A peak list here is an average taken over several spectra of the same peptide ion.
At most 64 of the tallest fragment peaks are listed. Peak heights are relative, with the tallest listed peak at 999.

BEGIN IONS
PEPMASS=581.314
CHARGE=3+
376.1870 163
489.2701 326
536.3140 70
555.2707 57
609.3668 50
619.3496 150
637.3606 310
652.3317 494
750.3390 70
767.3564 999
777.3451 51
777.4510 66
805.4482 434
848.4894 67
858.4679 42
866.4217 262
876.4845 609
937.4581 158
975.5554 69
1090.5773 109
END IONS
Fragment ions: 376.1870: y3+, 489.2701: y4+, 652.3317: y5+, 767.3564: y6+, 866.4217: y7+, 937.4581: y8+, 536.3140: b4+, 637.3606: b5+, 805.4482: b7+, 876.4845: b8+, 975.5554: b9+, 1090.5773: b10+, 619.3496: b5-H2O+, 858.4679: b8-H2O+, 609.3668: a5+, 777.4510: a7+, 848.4894: a8+
Proposed sequence: KLFFTPAAVDYLNSR, 99%
Modified residues: none
Formula: C82H124N20O22
Monoisotopic mass: 1740.9199 Da
Backbone bonds with an ion: 8 of 14
Residues whose order the peaks leave open: K1-F4, P6-A7, N13-R15

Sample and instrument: The origin of the sample is Zea mays. The fragments were produced by CID.